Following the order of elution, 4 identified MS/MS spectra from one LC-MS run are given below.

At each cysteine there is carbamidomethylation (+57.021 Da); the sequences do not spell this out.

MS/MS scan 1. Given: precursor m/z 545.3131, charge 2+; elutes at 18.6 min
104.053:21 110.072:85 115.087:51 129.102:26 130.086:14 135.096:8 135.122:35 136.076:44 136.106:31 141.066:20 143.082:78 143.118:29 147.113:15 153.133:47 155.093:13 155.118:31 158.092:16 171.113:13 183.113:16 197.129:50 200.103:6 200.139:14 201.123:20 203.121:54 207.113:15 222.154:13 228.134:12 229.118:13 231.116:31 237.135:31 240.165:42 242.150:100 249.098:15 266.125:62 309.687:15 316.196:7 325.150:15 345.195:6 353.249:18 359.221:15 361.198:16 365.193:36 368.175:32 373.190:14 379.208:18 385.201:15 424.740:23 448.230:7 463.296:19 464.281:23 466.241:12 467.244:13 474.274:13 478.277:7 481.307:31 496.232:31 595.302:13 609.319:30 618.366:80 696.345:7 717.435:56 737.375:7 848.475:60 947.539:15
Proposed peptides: {"AAVMVHQLSK[Label:13C(6)]": "very high, 99%"}
PTMs: a heavy SILAC label on K10 | Molecular formula: C41[13C]6H82N14O13S | Precursor error: +0.8 ppm | Matched intensity: 77% | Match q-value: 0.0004 | From protein: Catenin beta-1 (Ctnnb1, Q02248) | Order not fixed by the main ion series: none
Peaks accounted for:
104.053 21 immonium M
110.072 85 immonium H
115.087 51 a2+
129.102 26 n/a
130.086 14 n/a
135.096 8 n/a
135.122 35 y1-H2O+
136.076 44 n/a
136.106 31 y1-NH3+
141.066 20 n/a
143.082 78 b2+
143.118 29 int AV-CO
147.113 15 n/a
153.133 47 y1+
155.093 13 n/a
155.118 31 n/a
158.092 16 n/a
171.113 13 int AV
183.113 16 int LS-H2O
197.129 50 n/a
200.103 6 n/a
200.139 14 n/a
201.123 20 int LS
203.121 54 int VM-CO
207.113 15 n/a
222.154 13 y2-H2O+
228.134 12 n/a
229.118 13 n/a
231.116 31 int VM
237.135 31 int VH
240.165 42 y2+
242.150 100 b3+
249.098 15 n/a
266.125 62 int HQ
309.687 15 y5++
316.196 7 n/a
325.150 15 n/a
345.195 6 a4+
353.249 18 y3+
359.221 15 y6++
361.198 16 n/a
365.193 36 int VHQ
368.175 32 int MVH
373.190 14 b4+
379.208 18 int HQL
385.201 15 n/a
424.740 23 y7++
448.230 7 n/a
463.296 19 y4-H2O+
464.281 23 y4-NH3+
466.241 12 int HQLS
467.244 13 int VMVH
474.274 13 y8++
478.277 7 int VHQL
481.307 31 y4+
496.232 31 int MVHQ
595.302 13 n/a
609.319 30 b6+
618.366 80 y5+
696.345 7 n/a
717.435 56 y6+
737.375 7 b7+
848.475 60 y7+
947.539 15 y8+

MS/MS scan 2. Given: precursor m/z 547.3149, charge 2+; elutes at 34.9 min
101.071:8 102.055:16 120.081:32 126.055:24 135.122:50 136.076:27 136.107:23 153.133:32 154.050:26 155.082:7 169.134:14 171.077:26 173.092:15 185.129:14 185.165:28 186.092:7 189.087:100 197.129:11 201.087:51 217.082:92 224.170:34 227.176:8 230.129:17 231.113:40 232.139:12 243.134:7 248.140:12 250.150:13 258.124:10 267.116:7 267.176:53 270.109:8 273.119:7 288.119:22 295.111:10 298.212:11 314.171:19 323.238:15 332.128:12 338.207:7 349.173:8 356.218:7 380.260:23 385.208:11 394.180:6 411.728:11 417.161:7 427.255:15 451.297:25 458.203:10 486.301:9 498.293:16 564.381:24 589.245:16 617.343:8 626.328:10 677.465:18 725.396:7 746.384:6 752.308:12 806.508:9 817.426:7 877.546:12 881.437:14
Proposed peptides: {"SEAEILAINK[Label:13C(6)]": "very high, 99%"}
PTMs: a heavy SILAC label on K10 | Molecular formula: C41[13C]6H82N12O17 | Precursor error: +2.8 ppm | Matched intensity: 48% | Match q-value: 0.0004 | Order not fixed by the main ion series: S1-E2
Peaks accounted for:
101.071 8 n/a
102.055 16 immonium E
120.081 32 n/a
126.055 24 n/a
135.122 50 y1-H2O+
136.076 27 n/a
136.107 23 y1-NH3+
153.133 32 y1+
154.050 26 n/a
155.082 7 n/a
169.134 14 n/a
171.077 26 n/a
173.092 15 n/a
185.129 14 n/a
185.165 28 n/a
186.092 7 n/a
189.087 100 a2+
197.129 11 n/a
201.087 51 n/a
217.082 92 b2+
224.170 34 n/a
227.176 8 n/a
230.129 17 n/a
231.113 40 n/a
232.139 12 n/a
243.134 7 n/a
248.140 12 n/a
250.150 13 y2-NH3+
258.124 10 n/a
267.116 7 n/a
267.176 53 y2+
270.109 8 b3-H2O+
273.119 7 n/a
288.119 22 b3+
295.111 10 n/a
298.212 11 int ILA
314.171 19 int AEI
323.238 15 n/a
332.128 12 n/a
338.207 7 int EIL-H2O
349.173 8 n/a
356.218 7 int EIL
380.260 23 y3+
385.208 11 n/a
394.180 6 n/a
411.728 11 n/a
417.161 7 b4+
427.255 15 int AEIL
451.297 25 y4+
458.203 10 n/a
486.301 9 n/a
498.293 16 n/a
564.381 24 y5+
589.245 16 n/a
617.343 8 n/a
626.328 10 n/a
677.465 18 y6+
725.396 7 n/a
746.384 6 n/a
752.308 12 n/a
806.508 9 y7+
817.426 7 n/a
877.546 12 y8+
881.437 14 n/a

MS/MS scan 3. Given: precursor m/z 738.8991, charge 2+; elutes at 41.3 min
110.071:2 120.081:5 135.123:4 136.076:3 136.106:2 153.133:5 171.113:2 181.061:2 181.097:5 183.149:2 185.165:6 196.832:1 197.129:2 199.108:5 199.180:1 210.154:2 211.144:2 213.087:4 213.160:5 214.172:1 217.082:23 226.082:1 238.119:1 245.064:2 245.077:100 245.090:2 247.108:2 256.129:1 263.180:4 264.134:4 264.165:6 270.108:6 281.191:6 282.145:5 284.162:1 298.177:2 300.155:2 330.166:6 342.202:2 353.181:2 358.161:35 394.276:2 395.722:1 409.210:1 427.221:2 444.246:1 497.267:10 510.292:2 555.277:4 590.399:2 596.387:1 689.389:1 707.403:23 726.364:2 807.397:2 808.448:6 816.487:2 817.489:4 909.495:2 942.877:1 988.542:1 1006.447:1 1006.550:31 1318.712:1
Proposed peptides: {"DEILPTTPISEQK[Label:13C(6)]": "very high, 99%"}
PTMs: a heavy SILAC label on K13 | Molecular formula: C58[13C]6H107N15O24 | Precursor error: +1.5 ppm | Matched intensity: 79% | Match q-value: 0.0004 | From protein: Small ribosomal subunit protein uS3 (Rps3, P62908) | Order not fixed by the main ion series: D1-E2, P8-I9, S10-E11
Peaks accounted for:
110.071 2 n/a
120.081 5 n/a
135.123 4 y1-H2O+
136.076 3 n/a
136.106 2 y1-NH3+
153.133 5 y1+
171.113 2 int PT-CO
181.061 2 n/a
181.097 5 int PT-H2O
183.149 2 int LP-CO
185.165 6 n/a
196.832 1 n/a
197.129 2 n/a
199.108 5 int PT
199.180 1 n/a
210.154 2 n/a
211.144 2 int LP
213.087 4 n/a
213.160 5 n/a
214.172 1 n/a
217.082 23 a2+
226.082 1 n/a
238.119 1 n/a
245.064 2 n/a
245.077 100 b2+
245.090 2 n/a
247.108 2 n/a
256.129 1 n/a
263.180 4 y2-H2O+
264.134 4 n/a
264.165 6 y2-NH3+
270.108 6 n/a
281.191 6 y2+
282.145 5 int PTT-H2O
284.162 1 n/a
298.177 2 int PIS
300.155 2 int PTT
330.166 6 a3+
342.202 2 n/a
353.181 2 n/a
358.161 35 b3+
394.276 2 n/a
395.722 1 y7-H2O++
409.210 1 n/a
427.221 2 int PISE
444.246 1 n/a
497.267 10 y4+
510.292 2 int PTTPI
555.277 4 int PISEQ
590.399 2 n/a
596.387 1 n/a
689.389 1 y6-H2O+
707.403 23 y6+
726.364 2 n/a
807.397 2 n/a
808.448 6 y7+
816.487 2 n/a
817.489 4 n/a
909.495 2 y8+
942.877 1 n/a
988.542 1 y9-H2O+
1006.447 1 n/a
1006.550 31 y9+
1318.712 1 n/a

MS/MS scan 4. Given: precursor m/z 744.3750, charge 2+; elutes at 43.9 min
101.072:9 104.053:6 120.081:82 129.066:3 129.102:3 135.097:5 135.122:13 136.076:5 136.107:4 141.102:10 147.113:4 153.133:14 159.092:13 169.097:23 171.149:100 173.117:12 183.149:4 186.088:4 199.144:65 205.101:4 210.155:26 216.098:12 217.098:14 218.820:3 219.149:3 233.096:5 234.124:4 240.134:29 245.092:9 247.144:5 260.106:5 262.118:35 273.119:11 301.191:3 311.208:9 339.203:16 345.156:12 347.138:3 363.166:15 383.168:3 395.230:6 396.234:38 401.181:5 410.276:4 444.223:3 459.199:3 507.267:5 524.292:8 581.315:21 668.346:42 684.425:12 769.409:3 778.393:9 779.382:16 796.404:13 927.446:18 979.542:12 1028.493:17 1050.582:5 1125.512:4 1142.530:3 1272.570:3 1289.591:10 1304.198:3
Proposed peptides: {"VVFNTMQSGQWGK[Label:13C(6)]": "very high, 99%"}
PTMs: a heavy SILAC label on K13 | Molecular formula: C60[13C]6H100N18O19S | Precursor error: +1.4 ppm | Matched intensity: 75% | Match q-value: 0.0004 | From protein: Galectin-4 (Lgals4, Q8K419) | Order not fixed by the main ion series: none
Peaks accounted for:
101.072 9 immonium Q
104.053 6 immonium M
120.081 82 immonium F
129.066 3 n/a
129.102 3 n/a
135.097 5 n/a
135.122 13 y1-H2O+
136.076 5 n/a
136.107 4 y1-NH3+
141.102 10 n/a
147.113 4 n/a
153.133 14 y1+
159.092 13 immonium W
169.097 23 n/a
171.149 100 a2+
173.117 12 n/a
183.149 4 n/a
186.088 4 int GQ
199.144 65 b2+
205.101 4 int TM-CO
210.155 26 y2+
216.098 12 int NT
217.098 14 n/a
218.820 3 n/a
219.149 3 int VF-CO
233.096 5 int TM
234.124 4 int FN-CO
240.134 29 n/a
245.092 9 n/a
247.144 5 int VF
260.106 5 int MQ
262.118 35 int FN
273.119 11 int QSG
301.191 3 n/a
311.208 9 n/a
339.203 16 n/a
345.156 12 int FNT-H2O
347.138 3 int NTM
363.166 15 int FNT
383.168 3 n/a
395.230 6 n/a
396.234 38 y3+
401.181 5 int QSGQ
410.276 4 n/a
444.223 3 n/a
459.199 3 int SGQW
507.267 5 y4-NH3+
524.292 8 y4+
581.315 21 y5+
668.346 42 y6+
684.425 12 n/a
769.409 3 n/a
778.393 9 y7-H2O+
779.382 16 y7-NH3+
796.404 13 y7+
927.446 18 y8+
979.542 12 n/a
1028.493 17 y9+
1050.582 5 n/a
1125.512 4 y10-NH3+
1142.530 3 y10+
1272.570 3 y11-NH3+
1289.591 10 n/a
1304.198 3 n/a

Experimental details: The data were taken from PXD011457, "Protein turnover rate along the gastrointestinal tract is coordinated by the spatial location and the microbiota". The sample was prepared from Mus musculus. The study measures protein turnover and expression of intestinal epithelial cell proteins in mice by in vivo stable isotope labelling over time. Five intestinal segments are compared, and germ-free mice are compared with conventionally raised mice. Sample conditions: treatment: germ-free. Proteins were digested with trypsin. Fragmentation was carried out by HCD.